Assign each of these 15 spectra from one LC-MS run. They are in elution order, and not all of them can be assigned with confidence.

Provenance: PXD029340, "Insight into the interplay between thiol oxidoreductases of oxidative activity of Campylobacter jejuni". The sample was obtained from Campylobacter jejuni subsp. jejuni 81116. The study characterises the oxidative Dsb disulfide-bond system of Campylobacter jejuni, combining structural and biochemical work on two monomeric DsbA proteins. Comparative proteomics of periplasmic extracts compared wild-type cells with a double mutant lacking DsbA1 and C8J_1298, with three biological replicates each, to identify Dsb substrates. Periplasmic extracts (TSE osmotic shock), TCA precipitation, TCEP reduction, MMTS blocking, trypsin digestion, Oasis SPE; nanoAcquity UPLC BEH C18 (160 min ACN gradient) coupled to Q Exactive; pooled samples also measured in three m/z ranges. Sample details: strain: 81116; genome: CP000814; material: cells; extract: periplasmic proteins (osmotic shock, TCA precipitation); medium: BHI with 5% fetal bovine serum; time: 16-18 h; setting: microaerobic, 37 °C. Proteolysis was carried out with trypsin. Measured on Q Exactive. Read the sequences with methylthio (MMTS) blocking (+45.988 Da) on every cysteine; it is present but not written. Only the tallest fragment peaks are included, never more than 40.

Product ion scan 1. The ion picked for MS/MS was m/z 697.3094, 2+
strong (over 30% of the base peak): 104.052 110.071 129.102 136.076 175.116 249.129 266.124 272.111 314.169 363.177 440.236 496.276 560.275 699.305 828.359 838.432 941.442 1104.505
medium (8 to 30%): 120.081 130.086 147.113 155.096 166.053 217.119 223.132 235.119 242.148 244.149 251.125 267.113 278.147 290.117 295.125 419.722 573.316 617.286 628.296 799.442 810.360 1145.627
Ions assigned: 828.359 = y7; 104.052 = Imm-M; 941.442 = y8; 110.071 = Imm-H; 136.076 = Imm-Y; 175.116 = y1; 1104.505 = y9; 440.236 = y3; 266.124 = QH internal; 290.117 = b3
Interpretation: ASMYLEGSDQHR, firm
Precursor mass error: -3.6 ppm
Bond coverage: 5 of 11
Source protein: Isoleucine--tRNA ligase (ileS, P41257)
Organism: Campylobacter jejuni

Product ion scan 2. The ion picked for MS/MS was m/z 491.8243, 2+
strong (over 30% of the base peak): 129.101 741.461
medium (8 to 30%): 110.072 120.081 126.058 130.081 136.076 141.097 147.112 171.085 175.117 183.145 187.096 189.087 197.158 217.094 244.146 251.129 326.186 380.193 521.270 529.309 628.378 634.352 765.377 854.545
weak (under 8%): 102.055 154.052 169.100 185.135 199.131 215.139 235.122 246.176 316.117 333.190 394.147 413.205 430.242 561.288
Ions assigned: 741.461 = y7; 628.378 = y6; 529.309 = y5; 854.545 = y8; 175.117 = y1; 326.186 = y3-NH3; 430.242 = y4
Interpretation: KIIVVSPAR, firm
Precursor mass error: +0.6 ppm
Bond coverage: 6 of 8

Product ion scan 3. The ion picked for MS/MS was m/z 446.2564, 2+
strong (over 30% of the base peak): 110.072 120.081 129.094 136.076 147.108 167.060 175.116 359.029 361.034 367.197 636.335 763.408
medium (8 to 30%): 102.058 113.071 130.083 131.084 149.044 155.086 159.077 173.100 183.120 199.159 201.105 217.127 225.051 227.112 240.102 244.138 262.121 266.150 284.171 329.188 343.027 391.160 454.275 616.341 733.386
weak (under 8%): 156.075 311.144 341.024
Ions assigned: 120.081 = Imm-F; 175.116 = y1; 763.408 = y6; 616.341 = y5
Interpretation: KFNVLDR, good
Precursor mass error: +0.9 ppm
Bond coverage: 3 of 6

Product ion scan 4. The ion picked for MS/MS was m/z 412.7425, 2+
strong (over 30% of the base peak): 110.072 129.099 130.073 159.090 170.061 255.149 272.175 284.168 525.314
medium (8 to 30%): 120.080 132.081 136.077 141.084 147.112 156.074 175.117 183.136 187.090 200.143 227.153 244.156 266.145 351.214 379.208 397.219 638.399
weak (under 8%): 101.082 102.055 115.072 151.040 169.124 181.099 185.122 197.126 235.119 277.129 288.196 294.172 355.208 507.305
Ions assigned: 110.072 = Imm-H; 159.090 = Imm-W; 272.175 = a2; 525.314 = y5; 284.168 = y2; 147.112 = y1; 638.399 = y6; 379.208 = LGAH internal; 355.208 = y3
Interpretation: WILGAHK, firm
Precursor mass error: -0.0 ppm
Bond coverage: 5 of 6

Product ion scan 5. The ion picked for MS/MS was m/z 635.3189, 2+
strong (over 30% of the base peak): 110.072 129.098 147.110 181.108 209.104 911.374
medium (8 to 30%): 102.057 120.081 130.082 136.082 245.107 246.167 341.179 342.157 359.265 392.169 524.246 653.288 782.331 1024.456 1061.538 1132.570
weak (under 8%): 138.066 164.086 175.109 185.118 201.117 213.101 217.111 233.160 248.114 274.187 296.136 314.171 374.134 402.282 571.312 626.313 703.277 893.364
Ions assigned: 110.072 = Imm-H; 209.104 = b2; 147.110 = y1; 911.374 = b8; 181.108 = a2; 1061.538 = y9; 782.331 = b7; 1024.456 = b9; 1132.570 = y10; 524.246 = b5; 653.288 = b6; 359.265 = y3; 296.136 = b3; 626.313 = precursor-H2O^2; 893.364 = b8-H2O
Interpretation: HASLDEEELVK, firm
Precursor mass error: -1.3 ppm
Bond coverage: 9 of 10
Source protein: ATP-dependent protease subunit HslV (hslV, A8FL81)
Organism: Campylobacter jejuni

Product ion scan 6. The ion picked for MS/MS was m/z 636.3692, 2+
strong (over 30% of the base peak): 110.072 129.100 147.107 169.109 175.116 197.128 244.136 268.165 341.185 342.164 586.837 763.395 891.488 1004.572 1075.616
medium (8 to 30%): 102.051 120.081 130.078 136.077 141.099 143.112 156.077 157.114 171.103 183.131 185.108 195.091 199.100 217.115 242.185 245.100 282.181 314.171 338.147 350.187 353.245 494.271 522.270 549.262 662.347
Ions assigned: 763.395 = y7; 586.837 = y11^2; 891.488 = y8; 1075.616 = y10; 268.165 = b3; 1004.572 = y9; 175.116 = y1; 197.128 = b2; 662.347 = y6; 282.181 = PAL internal; 549.262 = y5; 494.271 = y9-NH3^2
Interpretation: VPALKTLSSAER, fair; alternatively VPALKTISSAER, speculative
These differ only by I and L, which have the same mass.

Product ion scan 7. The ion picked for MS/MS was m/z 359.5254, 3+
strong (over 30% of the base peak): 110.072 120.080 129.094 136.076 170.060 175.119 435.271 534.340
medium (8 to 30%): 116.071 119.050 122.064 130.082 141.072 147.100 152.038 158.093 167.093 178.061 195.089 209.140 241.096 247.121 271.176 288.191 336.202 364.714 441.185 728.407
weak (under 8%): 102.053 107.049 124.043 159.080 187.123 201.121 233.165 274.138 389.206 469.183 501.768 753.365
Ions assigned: 136.076 = Imm-Y; 110.072 = Imm-H; 534.340 = y4; 175.119 = y1; 435.271 = y3; 120.080 = Imm-F; 195.089 = GH internal; 336.202 = y5^2; 167.093 = GH-CO internal; 158.093 = a2; 364.714 = y6^2; 271.176 = y2-NH3
Interpretation: GQYGHVFLR, firm
Precursor mass error: -1.8 ppm
Bond coverage: 5 of 8
Source protein: Elongation factor G (fusA, A8FKR7)
Organism: Campylobacter jejuni

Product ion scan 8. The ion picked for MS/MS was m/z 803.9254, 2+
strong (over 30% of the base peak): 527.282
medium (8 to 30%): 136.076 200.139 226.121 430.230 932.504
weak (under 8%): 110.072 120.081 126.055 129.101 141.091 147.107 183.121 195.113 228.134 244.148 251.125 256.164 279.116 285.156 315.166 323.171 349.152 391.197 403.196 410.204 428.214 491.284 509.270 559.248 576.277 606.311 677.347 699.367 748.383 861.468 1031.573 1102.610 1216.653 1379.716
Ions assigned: 200.139 = a2; 932.504 = y9; 136.076 = Imm-Y; 228.134 = b2; 129.101 = y1-H2O; 1031.573 = y10; 391.197 = b3; 748.383 = y7; 1216.653 = y12; 861.468 = y8; 491.284 = y4; 1379.716 = y13; 349.152 = YNA internal; 1102.610 = y11; 576.277 = b5; 677.347 = y6; 315.166 = ADK internal; 606.311 = y5; 559.248 = b5-NH3; 285.156 = NAV internal; 256.164 = ALA internal
Interpretation: NLYNAVALAADKESK, firm
Precursor mass error: +0.0 ppm
Bond coverage: 10 of 14

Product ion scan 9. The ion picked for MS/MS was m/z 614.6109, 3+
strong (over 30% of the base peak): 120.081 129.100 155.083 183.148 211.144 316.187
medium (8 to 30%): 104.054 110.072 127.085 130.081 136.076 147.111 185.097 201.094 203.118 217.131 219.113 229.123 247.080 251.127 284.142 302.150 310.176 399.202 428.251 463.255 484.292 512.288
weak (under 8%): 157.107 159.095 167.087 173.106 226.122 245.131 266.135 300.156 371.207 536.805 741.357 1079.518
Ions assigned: 110.072 = Imm-H; 136.076 = Imm-Y; 147.111 = y1; 104.054 = Imm-M; 310.176 = y2; 741.357 = y12^2; 1079.518 = y9-CH4SO
Interpretation: MDNPLQHYTADM[+15.9949]VYK, tentative

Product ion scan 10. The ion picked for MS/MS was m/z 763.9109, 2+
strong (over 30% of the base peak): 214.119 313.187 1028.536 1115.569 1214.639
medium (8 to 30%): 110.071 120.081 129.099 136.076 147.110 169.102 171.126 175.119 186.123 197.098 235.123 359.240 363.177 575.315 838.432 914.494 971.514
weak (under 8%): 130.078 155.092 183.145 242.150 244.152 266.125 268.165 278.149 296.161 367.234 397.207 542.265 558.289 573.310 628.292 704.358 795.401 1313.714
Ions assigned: 214.119 = b2; 1115.569 = y11; 313.187 = b3; 1214.639 = y12; 1028.536 = y10; 914.494 = y8; 359.240 = y3; 971.514 = y9; 175.119 = y1; 186.123 = a2; 575.315 = y5; 268.165 = GPI internal; 558.289 = y11^2; 1313.714 = y13; 296.161 = b3-NH3; 397.207 = GPIE internal; 704.358 = y6
Interpretation: VNVVSGGPIETDALR, firm
Precursor mass error: -1.8 ppm
Bond coverage: 10 of 14

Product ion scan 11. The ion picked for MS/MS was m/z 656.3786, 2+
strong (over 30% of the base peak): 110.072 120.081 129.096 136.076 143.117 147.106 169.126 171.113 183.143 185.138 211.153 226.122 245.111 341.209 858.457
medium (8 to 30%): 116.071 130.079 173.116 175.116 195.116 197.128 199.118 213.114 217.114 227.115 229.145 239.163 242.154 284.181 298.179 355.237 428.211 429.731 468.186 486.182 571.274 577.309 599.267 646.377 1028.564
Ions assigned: 858.457 = y8; 143.117 = a2; 171.113 = b2; 429.731 = y8^2; 599.267 = PDGSEI internal; 486.182 = PDGSE internal; 646.377 = y6; 1028.564 = y10
Interpretation: AVLGLPDGSEILK, good
Precursor mass error: -1.5 ppm
Bond coverage: 4 of 12
Source protein: Porphobilinogen deaminase (hemC, A8FKW8)
Organism: Campylobacter jejuni

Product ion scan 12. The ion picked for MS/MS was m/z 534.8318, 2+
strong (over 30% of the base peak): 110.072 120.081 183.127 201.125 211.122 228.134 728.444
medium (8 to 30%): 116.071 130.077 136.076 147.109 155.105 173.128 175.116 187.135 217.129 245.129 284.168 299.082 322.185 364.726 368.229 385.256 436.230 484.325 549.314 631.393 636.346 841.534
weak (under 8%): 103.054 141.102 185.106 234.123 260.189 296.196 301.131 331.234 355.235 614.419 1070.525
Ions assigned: 728.444 = y6; 228.134 = b2; 120.081 = Imm-F; 385.256 = y3; 631.393 = y5; 175.116 = y1; 368.229 = y3-NH3; 245.129 = PF internal; 841.534 = y7; 364.726 = y6^2; 484.325 = y4
Interpretation: LNLPFVPIR, firm
Precursor mass error: -0.1 ppm
Bond coverage: 6 of 8
Source protein: Adenine phosphoribosyltransferase (apt, A8FLX6)
Organism: Campylobacter jejuni
Likely co-fragmented peptide: NLYHSEAFSINFR (3+), giving 322.185 = y2; 436.230 = y3; 549.314 = y4; 636.346 = y5; 1070.525 = y9

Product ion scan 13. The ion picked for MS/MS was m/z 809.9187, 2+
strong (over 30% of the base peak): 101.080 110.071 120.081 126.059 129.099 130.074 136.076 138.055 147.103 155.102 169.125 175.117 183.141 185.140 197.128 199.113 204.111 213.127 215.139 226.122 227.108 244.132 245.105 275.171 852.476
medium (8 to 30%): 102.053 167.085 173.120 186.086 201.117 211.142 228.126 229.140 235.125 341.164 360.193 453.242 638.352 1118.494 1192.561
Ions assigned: 226.122 = b2-NH3; 275.171 = y3; 1192.561 = y11; 1118.494 = b10
Interpretation: KNAIVQACDEIIAGK, tentative

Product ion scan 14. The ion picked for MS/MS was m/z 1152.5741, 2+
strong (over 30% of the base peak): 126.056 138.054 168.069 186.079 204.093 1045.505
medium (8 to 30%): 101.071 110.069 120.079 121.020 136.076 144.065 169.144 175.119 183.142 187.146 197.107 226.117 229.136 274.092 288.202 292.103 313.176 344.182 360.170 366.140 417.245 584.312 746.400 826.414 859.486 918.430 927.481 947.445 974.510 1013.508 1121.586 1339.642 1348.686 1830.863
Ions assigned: 1045.505 = y18^2; 1121.586 = y9; 1013.508 = y18-CH4SO^2; 120.079 = Imm-F; 974.510 = y8; 859.486 = y7; 746.400 = y6; 187.146 = a2; 288.202 = y2; 947.445 = y16^2; 175.119 = y1; 417.245 = y3
Interpretation: TIPVGPM[+15.9949]DENLFDLTLDEIR, firm
Precursor mass error: -0.8 ppm
Bond coverage: 9 of 19

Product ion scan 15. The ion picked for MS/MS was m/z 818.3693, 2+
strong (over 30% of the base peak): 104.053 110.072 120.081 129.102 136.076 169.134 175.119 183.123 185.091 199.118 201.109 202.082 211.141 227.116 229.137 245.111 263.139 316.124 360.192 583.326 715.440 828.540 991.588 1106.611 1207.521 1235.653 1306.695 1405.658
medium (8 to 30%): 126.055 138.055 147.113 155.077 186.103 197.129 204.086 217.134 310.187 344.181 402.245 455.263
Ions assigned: 120.081 = Imm-F; 202.082 = b2; 136.076 = Imm-Y; 129.102 = y1-H2O; 104.053 = Imm-M; 1207.521 = y9; 316.124 = b3; 147.113 = y1
Interpretation: SNNICQTLMQFYK, good
Precursor mass error: -0.9 ppm
Bond coverage: 4 of 12